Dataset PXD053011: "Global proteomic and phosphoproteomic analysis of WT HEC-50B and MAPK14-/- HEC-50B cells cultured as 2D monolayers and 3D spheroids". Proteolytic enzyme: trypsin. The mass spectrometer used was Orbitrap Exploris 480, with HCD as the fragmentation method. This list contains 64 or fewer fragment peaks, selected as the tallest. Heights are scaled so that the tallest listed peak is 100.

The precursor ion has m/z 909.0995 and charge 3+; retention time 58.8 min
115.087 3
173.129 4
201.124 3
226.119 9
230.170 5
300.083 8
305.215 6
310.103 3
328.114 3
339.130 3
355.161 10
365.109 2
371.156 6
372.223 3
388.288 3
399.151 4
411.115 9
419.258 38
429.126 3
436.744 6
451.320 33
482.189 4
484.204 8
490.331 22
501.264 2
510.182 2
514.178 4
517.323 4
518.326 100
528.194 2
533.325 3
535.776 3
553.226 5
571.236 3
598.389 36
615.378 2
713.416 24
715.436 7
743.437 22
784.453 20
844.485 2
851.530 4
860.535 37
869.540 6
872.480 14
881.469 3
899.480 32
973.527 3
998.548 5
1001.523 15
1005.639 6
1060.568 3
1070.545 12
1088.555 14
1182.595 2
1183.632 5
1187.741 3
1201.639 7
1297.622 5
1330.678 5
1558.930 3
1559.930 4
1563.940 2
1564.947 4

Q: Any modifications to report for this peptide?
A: Yes, a TMTpro tag on the N-terminus, phosphorylation on S11 and a TMTpro tag on K18.

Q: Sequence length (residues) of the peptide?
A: The peptide has 18 residues.

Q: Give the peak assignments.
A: internal SL-CO (173.129), internal SL (201.124), internal PQ (226.119), whole tag (305.215), internal PQE (355.161), b1 (419.258), y1 (451.320), internal PQEE (484.204), a2 (490.331), b2 (518.326), internal PQEES (571.236), y2 (598.389), b3 (615.378), y3 (713.416), b4 (743.437), y4 (784.453), a5 (844.485), b5 (872.480), y5-H2O (881.469), y5 (899.480), a6 (973.527), y6 (998.548), b6 (1001.523), b7-H2O (1070.545), b7 (1088.555), y8-H3PO4 (1182.595), b8-H2O (1183.632), b8 (1201.639), y9-H3PO4 (1297.622), b9 (1330.678)

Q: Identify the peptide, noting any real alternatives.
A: [TMTpro]-NVPQEESLEDS[Phospho]DVDADFK[TMTpro] (99%)

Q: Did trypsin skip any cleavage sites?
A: There are none.

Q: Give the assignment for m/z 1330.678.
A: That's b9 at m/z 1330.678, in other words the first 9 residues (NVPQEESLE), charge 1+.